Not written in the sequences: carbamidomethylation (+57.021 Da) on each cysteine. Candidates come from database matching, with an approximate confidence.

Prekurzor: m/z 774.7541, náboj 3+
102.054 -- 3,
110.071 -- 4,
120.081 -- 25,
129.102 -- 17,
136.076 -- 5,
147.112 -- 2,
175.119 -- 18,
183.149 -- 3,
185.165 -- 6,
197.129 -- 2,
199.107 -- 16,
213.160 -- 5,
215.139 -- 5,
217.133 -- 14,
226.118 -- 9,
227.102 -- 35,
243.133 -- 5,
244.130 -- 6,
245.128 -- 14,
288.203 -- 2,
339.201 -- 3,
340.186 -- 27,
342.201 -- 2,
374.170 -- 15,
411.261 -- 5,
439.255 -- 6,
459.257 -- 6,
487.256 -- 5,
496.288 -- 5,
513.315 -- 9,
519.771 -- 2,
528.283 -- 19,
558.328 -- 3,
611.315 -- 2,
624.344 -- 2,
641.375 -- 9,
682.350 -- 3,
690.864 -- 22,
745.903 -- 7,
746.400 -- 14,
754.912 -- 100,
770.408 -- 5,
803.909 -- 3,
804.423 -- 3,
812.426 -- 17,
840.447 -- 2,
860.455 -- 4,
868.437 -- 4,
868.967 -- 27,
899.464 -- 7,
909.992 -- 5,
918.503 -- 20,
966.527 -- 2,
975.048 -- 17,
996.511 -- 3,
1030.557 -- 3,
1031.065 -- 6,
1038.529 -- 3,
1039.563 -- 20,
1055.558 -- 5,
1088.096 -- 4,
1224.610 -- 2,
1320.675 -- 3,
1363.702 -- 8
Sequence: FPELVLDKPLDREEQPQLR (firm)
PTMs: none
Formula: C104H168N28O32
Theoretical neutral mass: 2321.2379 Da
Precursor error: +1.1 ppm
Intensity explained: 87%
Bonds covered: 15 of 18
Measured neutral mass: 2321.240 Da
Residues the ladder does not order: P9-D11, P16-Q17
What each peak is: y1 (175.119) | y2 (288.203) | y4 (513.315) | y5 (641.375) | y6 (770.408) | y7 (899.464) | y8 (1055.558) | y8^2 (528.283) | y11^2 (690.864) | y12^2 (754.912) | y13^2 (812.426) | y14^2 (868.967) | y15^2 (918.503) | y16^2 (975.048) | y18^2 (1088.096) | b2 (245.128) | b3 (374.170) | b4 (487.256) | y4-NH3 (496.288) | y5-NH3 (624.344) | y8-NH3 (1038.529) | y8-NH3^2 (519.771) | y11-NH3 (1363.702) | y11-NH3^2 (682.350) | y12-H2O^2 (745.903) | y12-NH3^2 (746.400) | y13-NH3^2 (803.909) | y14-NH3^2 (860.455) | y15-NH3^2 (909.992) | y16-NH3^2 (966.527) | y17-H2O^2 (1030.557) | a2 (217.133) | a4 (459.257) | int(LV-CO) (185.165) | int(PE-CO) (199.107) | int(LV) (213.160) | int(EL-CO) (215.139) | int(QP) (226.118) | int(PE) (227.102) | int(EL) (243.133) | int(DK) (244.130) | int(PQL) (339.201) | int(PEL) (340.186) | int(ELV) (342.201) | int(PELV) (439.255) | int(PLDRE) (611.315) | imm. E (102.054) | imm. F (120.081) | y17-H2O^2 M+1 (1031.065)

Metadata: How were the ions fragmented? By HCD. Source: synthetic peptides.